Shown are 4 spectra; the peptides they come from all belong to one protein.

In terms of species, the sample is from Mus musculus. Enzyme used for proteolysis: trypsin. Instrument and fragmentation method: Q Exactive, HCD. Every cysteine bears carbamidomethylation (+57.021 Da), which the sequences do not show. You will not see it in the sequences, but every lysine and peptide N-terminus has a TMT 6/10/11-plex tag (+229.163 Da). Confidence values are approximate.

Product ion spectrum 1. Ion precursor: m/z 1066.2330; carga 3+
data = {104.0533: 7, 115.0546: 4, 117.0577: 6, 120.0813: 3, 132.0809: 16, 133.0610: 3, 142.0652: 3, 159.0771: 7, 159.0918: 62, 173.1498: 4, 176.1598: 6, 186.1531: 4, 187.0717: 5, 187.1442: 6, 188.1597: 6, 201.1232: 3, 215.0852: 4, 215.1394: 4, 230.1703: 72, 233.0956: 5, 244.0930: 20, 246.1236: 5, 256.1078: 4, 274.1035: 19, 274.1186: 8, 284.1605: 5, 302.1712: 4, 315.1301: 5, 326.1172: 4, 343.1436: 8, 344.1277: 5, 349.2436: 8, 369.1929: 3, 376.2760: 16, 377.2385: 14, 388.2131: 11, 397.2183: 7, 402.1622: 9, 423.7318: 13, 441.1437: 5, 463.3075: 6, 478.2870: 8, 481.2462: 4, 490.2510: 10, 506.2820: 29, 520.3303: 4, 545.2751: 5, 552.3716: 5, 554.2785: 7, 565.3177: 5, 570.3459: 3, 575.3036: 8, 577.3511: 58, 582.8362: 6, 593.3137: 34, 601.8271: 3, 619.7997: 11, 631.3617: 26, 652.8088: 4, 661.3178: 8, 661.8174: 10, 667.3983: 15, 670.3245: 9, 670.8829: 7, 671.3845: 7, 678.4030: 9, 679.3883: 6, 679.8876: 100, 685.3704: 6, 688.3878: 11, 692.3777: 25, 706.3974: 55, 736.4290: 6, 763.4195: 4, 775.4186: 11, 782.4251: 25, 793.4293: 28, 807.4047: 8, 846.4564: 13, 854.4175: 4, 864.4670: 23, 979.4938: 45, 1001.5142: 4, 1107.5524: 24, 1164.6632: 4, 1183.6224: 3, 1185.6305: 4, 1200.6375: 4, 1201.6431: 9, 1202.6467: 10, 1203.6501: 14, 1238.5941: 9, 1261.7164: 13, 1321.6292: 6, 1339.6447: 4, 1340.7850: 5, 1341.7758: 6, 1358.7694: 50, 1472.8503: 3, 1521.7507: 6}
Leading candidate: FESISADQMTLSWLPPKDDGGSK
Confidence: 99%
Labelled peaks: 376.28 (y(1)); 463.31 (y(2)); 520.33 (y(3)); 577.35 (y(4)); 692.38 (y(5)); 807.40 (y(6)); 1164.66 (y(7)); 582.84 (y(7)^2); 1261.72 (y(8)); 631.36 (y(8)^2); 1358.77 (y(9)); 679.89 (y(9)^2); 736.43 (y(10)^2); 377.24 (b(1)); 506.28 (b(2)); 593.31 (b(3)); 706.40 (b(4)); 793.43 (b(5)); 864.47 (b(6)); 979.49 (b(7)); 1107.55 (b(8)); 1238.59 (b(9)); 1339.64 (b(10)); 670.88 (y(9)-H2O^2); 575.30 (b(3)-H2O); 688.39 (b(4)-H2O); 775.42 (b(5)-H2O); 846.46 (b(6)-H2O); 1321.63 (b(10)-H2O); 1521.75 (b(12)-H2O); 349.24 (a(1)); 478.29 (a(2)); 565.32 (a(3)); 678.40 (a(4)); 159.08 (internal SA); 187.07 (internal AD); 187.14 (internal TL-CO); 201.12 (internal SI); 215.09 (internal MT-H2O); 215.14 (internal TL); 233.10 (internal MT); 244.09 (internal DQ); 246.12 (internal SW-CO); 256.11 (internal SW-H2O); 274.10 (internal SAD); 274.12 (internal SW); 284.16 (internal TLS-H2O); 302.17 (internal TLS); 315.13 (internal ADQ); 402.16 (internal SADQ); 552.37 (internal PPK); 570.35 (internal PKD); 667.40 (internal PPKD); 685.37 (internal PKDD); 782.43 (internal PPKDD); 104.05 (M immonium); 120.08 (F immonium); 159.09 (W immonium); 230.17 (intact tag); 671.38 (y(9)-H2O^2 iso1)

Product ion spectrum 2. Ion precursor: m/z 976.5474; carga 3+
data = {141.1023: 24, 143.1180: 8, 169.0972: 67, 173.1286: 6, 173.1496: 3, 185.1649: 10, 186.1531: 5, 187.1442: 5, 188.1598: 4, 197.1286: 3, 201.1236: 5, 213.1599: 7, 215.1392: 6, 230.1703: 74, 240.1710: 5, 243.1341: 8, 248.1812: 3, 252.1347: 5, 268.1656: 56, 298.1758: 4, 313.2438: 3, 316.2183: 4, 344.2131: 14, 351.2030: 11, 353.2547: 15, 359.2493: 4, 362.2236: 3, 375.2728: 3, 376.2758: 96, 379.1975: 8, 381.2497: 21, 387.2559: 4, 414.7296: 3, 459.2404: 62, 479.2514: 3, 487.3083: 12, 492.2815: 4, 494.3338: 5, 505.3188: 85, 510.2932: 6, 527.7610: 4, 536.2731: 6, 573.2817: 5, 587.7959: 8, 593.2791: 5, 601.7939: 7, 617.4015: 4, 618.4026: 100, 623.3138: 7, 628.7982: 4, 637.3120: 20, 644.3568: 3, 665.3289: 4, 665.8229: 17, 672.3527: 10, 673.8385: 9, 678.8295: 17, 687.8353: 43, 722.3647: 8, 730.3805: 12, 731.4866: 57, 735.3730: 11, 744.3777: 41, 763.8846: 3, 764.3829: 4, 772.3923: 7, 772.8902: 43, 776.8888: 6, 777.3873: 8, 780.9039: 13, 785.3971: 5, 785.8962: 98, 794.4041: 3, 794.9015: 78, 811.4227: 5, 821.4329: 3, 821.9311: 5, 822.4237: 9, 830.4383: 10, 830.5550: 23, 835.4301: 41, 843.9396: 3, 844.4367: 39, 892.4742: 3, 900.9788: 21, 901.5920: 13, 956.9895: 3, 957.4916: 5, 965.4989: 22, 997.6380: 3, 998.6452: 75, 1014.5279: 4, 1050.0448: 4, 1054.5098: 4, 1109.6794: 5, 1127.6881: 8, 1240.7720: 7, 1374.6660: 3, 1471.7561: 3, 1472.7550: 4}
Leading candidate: NDGGVRENMATLTVLEPAVIIEK
Confidence: 99%
Labelled peaks: 376.28 (y(1)); 505.32 (y(2)); 618.40 (y(3)); 731.49 (y(4)); 830.56 (y(5)); 901.59 (y(6)); 998.65 (y(7)); 1127.69 (y(8)); 1240.77 (y(9)); 344.21 (b(1)); 459.24 (b(2)); 573.28 (b(4)); 672.35 (b(5)); 414.73 (b(6)^2); 957.49 (b(7)); 479.25 (b(7)^2); 536.27 (b(8)^2); 601.79 (b(9)^2); 637.31 (b(10)^2); 1374.67 (b(11)); 687.84 (b(11)^2); 744.38 (b(12)^2); 794.90 (b(13)^2); 844.44 (b(14)^2); 900.98 (b(15)^2); 965.50 (b(16)^2); 359.25 (y(1)-NH3); 487.31 (y(2)-H2O); 1109.68 (y(8)-H2O); 811.42 (b(6)-NH3); 1054.51 (b(8)-NH3); 527.76 (b(8)-NH3^2); 593.28 (b(9)-NH3^2); 628.80 (b(10)-NH3^2); 678.83 (b(11)-H2O^2); 735.37 (b(12)-H2O^2); 785.90 (b(13)-H2O^2); 835.43 (b(14)-H2O^2); 956.99 (b(16)-NH3^2); 316.22 (a(1)); 644.36 (a(5)); 141.10 (internal PA-CO); 169.10 (internal PA); 173.13 (internal TV-CO); 185.16 (internal VL-CO); 187.14 (internal TL-CO); 197.13 (internal TL-H2O); 201.12 (internal TV); 213.16 (internal VL); 215.14 (internal TL); 243.13 (internal LE); 268.17 (internal PAV); 381.25 (internal PAVI); 494.33 (internal PAVII); 230.17 (intact tag)

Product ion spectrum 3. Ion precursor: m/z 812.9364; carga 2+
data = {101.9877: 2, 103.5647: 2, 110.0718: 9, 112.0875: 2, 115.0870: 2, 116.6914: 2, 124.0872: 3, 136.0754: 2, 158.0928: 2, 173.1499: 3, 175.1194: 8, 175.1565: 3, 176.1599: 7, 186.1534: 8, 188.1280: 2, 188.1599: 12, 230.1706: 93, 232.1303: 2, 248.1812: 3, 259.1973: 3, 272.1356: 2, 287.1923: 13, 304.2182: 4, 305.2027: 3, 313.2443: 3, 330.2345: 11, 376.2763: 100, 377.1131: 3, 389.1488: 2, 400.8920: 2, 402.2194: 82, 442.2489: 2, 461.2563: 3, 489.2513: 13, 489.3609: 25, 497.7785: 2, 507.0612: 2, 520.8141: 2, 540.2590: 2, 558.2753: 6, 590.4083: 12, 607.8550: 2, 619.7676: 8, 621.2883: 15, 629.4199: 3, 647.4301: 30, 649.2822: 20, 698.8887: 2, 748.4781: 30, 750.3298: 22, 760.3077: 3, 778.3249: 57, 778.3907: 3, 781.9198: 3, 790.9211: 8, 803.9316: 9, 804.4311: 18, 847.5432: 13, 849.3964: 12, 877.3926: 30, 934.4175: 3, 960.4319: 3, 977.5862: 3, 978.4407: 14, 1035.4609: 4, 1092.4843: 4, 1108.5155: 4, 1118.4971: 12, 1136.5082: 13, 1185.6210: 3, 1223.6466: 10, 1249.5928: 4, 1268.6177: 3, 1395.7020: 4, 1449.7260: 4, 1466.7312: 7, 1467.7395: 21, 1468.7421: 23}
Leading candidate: GDSCEVTGTIK
Confidence: 99%
Labelled peaks: 376.28 (y(1)); 489.36 (y(2)); 590.41 (y(3)); 647.43 (y(4)); 748.48 (y(5)); 847.54 (y(6)); 1223.65 (y(9)); 287.19 (b(1)); 402.22 (b(2)); 489.25 (b(3)); 649.28 (b(4)); 778.32 (b(5)); 877.39 (b(6)); 978.44 (b(7)); 1035.46 (b(8)); 1136.51 (b(9)); 1249.59 (b(10)); 629.42 (y(4)-H2O); 760.31 (b(5)-H2O); 960.43 (b(7)-H2O); 1118.50 (b(9)-H2O); 259.20 (a(1)); 461.26 (a(3)); 621.29 (a(4)); 750.33 (a(5)); 849.40 (a(6)); 1108.52 (a(9)); 803.93 (p-H2O^2); 377.11 (internal SCE); 389.15 (internal CEV); 230.17 (intact tag)

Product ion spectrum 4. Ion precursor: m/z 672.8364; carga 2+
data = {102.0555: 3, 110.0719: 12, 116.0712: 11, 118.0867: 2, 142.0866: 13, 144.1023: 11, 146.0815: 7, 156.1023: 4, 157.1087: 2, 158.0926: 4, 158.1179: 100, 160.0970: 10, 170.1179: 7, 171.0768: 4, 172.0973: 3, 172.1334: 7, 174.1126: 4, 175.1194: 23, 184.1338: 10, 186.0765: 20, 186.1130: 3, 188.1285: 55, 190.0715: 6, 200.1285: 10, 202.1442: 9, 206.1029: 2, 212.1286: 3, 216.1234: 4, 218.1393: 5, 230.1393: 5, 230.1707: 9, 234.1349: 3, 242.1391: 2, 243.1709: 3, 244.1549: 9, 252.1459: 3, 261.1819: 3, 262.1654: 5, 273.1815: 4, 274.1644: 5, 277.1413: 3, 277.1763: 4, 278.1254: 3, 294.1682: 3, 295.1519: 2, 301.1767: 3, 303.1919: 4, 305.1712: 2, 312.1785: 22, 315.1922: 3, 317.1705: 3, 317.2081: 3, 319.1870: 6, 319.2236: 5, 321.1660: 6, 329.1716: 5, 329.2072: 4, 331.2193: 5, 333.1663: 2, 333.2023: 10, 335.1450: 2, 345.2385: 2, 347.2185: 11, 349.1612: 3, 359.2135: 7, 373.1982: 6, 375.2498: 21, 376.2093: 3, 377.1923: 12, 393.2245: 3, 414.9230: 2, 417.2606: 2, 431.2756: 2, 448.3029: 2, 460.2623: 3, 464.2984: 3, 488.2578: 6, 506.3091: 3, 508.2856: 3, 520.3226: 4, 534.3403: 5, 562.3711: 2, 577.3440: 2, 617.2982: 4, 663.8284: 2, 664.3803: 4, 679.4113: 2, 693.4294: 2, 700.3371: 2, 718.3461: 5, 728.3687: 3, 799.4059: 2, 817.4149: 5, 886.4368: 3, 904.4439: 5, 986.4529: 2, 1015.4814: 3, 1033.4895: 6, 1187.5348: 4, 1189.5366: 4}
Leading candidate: EEETVSEHR
Confidence: 99%
Labelled peaks: 175.12 (y(1)); 312.18 (y(2)); 728.37 (y(6)); 986.45 (y(8)); 359.21 (b(1)); 488.26 (b(2)); 617.30 (b(3)); 718.35 (b(4)); 817.41 (b(5)); 904.44 (b(6)); 1033.49 (b(7)); 157.11 (y(1)-H2O); 158.09 (y(1)-NH3); 294.17 (y(2)-H2O); 295.15 (y(2)-NH3); 700.34 (b(4)-H2O); 799.41 (b(5)-H2O); 886.44 (b(6)-H2O); 1015.48 (b(7)-H2O); 331.22 (a(1)); 460.26 (a(2)); 663.83 (p-H2O^2); 102.06 (E immonium); 110.07 (H immonium); 230.17 (intact tag)

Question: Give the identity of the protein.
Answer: Titin (Ttn, A2ASS6).